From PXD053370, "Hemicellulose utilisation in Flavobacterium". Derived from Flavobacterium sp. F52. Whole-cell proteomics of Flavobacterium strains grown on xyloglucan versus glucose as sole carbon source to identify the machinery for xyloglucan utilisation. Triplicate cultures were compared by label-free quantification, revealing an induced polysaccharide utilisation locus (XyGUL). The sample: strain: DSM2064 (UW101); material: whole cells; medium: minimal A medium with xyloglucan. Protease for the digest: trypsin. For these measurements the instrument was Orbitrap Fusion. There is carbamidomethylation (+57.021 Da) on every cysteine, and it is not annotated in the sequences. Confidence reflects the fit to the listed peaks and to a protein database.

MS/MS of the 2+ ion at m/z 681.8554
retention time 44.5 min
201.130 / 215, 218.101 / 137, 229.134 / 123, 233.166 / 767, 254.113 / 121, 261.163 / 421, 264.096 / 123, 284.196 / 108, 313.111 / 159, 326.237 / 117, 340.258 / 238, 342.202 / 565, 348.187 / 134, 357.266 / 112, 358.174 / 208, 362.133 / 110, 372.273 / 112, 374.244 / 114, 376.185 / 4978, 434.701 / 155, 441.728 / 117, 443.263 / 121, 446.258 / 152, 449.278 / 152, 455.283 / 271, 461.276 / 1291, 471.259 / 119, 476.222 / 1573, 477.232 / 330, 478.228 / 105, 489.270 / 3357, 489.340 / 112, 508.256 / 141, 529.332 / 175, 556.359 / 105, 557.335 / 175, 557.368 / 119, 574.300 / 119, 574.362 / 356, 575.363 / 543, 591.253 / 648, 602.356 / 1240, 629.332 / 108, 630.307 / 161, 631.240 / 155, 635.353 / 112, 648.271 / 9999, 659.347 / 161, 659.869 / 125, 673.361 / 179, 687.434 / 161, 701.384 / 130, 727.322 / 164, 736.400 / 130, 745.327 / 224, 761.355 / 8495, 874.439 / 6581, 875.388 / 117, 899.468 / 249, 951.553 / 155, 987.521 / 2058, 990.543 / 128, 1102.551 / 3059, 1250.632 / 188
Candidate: LFDILIGDWDR
Reliability: 0.75
Lower-ranked matches: LFDILLGDWDR, 0.25
What each peak is for the leading candidate:
233.17 a2
284.20 internal LIG
340.26 internal ILI
342.20 internal DIL
348.19 a3
358.17 b3-H2O
376.19 b3
455.28 internal DILI
461.28 a4
471.26 b4-H2O
476.22 y3
489.27 b4
574.36 a5
591.25 y4
602.36 b5
631.24 y5-NH3
648.27 y5
761.36 y6
874.44 y7
987.52 y8
1102.55 y9